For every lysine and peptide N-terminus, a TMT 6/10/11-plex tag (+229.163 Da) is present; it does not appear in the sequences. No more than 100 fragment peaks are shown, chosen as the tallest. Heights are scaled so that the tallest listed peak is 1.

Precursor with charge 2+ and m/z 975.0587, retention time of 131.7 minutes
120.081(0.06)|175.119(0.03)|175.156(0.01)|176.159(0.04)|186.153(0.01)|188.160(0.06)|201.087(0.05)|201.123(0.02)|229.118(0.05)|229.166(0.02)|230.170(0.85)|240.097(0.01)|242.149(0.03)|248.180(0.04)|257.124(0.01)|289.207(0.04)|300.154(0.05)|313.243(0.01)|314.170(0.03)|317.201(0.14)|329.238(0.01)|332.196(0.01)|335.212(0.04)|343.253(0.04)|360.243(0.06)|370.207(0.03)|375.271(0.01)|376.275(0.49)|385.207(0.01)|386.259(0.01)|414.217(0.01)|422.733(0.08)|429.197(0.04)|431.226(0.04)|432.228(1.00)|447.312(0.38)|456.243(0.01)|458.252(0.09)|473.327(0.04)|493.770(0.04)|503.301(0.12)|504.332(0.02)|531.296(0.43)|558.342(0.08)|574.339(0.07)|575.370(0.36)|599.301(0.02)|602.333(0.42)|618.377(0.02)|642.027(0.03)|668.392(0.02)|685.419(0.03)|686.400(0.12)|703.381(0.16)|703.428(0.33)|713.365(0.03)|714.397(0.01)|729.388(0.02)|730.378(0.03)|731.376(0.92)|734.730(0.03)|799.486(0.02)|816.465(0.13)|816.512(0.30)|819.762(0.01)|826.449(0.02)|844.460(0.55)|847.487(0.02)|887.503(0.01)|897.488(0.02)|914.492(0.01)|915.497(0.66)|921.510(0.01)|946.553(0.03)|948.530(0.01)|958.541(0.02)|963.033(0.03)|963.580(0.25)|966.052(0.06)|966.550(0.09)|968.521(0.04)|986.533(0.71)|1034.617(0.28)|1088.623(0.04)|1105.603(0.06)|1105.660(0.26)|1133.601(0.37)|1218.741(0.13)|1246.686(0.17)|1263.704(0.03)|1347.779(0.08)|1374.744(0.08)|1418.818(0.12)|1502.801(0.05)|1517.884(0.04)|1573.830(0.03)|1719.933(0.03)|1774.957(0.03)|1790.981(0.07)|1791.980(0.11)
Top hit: SDVAELAAFLQQAK (99%)
PTMs: only the fixed ones
Chemical formula: C82[13C]8H147N19[15N]2O26
Calculated mass: 1948.1035 Da
Matched intensity: 89%
Bonds covered: 13 of 13
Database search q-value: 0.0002
Protein match: Calcyclin-binding protein (Dmel\CG3226, Q9W3Y3)
Position in protein: 8-21
Measured neutral mass: 1948.103 Da
Residues the ladder does not order: none
Annotation: 120.081 is F immonium, 201.087 is internal-AE, 230.170 is intact tag, 242.149 is internal-LQ, 257.124 is internal-QQ, 289.207 is a1, 300.154 is internal-VAE, 314.170 is internal-AEL, 317.201 is b1, 332.196 is internal-AFL, 370.207 is internal-LQQ, 376.275 is y1, 385.207 is internal-AELA, 414.217 is b2-18, 432.228 is b2, 447.312 is y2, 503.301 is a3, 531.296 is b3, 558.342 is y3-17, 574.339 is a4, 575.370 is y3, 602.333 is b4, 685.419 is y4-18, 686.400 is y4-17, 703.381 is a5, 703.428 is y4, 713.365 is b5-18, 731.376 is b5, 799.486 is y5-17, 816.465 is a6, 816.512 is y5, 826.449 is b6-18, 844.460 is b6, 887.503 is a7, 897.488 is b7-18, 915.497 is b7, 946.553 is y6-17, 958.541 is a8, 963.580 is y6, 966.052 is prec-18(2+), 966.550 is prec-17(2+), 968.521 is b8-18, 986.533 is b8, 1034.617 is y7, 1088.623 is y8-17, 1105.603 is a9, 1105.660 is y8, 1133.601 is b9, 1218.741 is y9, 1246.686 is b10, 1347.779 is y10, 1374.744 is b11, 1418.818 is y11, 1502.801 is b12, 1517.884 is y12, 1573.830 is b13

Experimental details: The biological source of the sample is Drosophila melanogaster. Sample conditions: run type: fraction series; strain: w1118; material: thorax (skeletal muscle), male; mixed conditions: age 1 week and 8 weeks; fraction: 1. For digestion, trypsin was used. Instrument and fragmentation method: Orbitrap Fusion, HCD.